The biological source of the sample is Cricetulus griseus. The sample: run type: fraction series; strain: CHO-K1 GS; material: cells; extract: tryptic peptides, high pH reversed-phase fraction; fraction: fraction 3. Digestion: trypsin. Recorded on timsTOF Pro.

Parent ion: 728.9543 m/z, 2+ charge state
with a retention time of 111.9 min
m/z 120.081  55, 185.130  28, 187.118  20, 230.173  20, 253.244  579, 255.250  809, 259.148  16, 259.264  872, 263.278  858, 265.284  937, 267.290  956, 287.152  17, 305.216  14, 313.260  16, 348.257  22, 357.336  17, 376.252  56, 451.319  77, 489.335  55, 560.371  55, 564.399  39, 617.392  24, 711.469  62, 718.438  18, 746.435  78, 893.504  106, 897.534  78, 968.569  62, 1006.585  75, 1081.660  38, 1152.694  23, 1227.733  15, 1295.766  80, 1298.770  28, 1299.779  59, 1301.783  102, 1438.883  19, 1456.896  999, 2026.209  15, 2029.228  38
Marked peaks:
ion	m/z
y1 +K(tmtpro)	451.32
y2 +I	564.40
y3 +F	711.47
y5 +GE	897.53
y6 +A	968.57
y7 +L	1081.66
b1 +(tmtpro)-A	376.25
b2 +L	489.34
b3 +A	560.37
b4 +G	617.39
b5 +E	746.44
b6 +F	893.50
b7 +I	1006.59
a1	348.26
a5	718.44
parent	1456.90
imm. F	120.08
whole tag	305.22
Best candidate: (tmtpro)-ALAGEFIK(tmtpro) (confidence 0.90)
Modifications: a TMTpro tag on the N-terminus and a TMTpro tag on K8
Monoisotopic mass: 1455.8946 Da
Error: -0.4 ppm
Intensity explained: 26%
Backbone bonds with an ion: 7 of 7
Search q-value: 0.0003
Source protein: Endoplasmic reticulum resident protein 29 (Erp29, G3H284)
Residues: 163-170
Taxon: Cricetulus griseus
Measured neutral mass: 1455.894 Da
Stretches of unproven order: none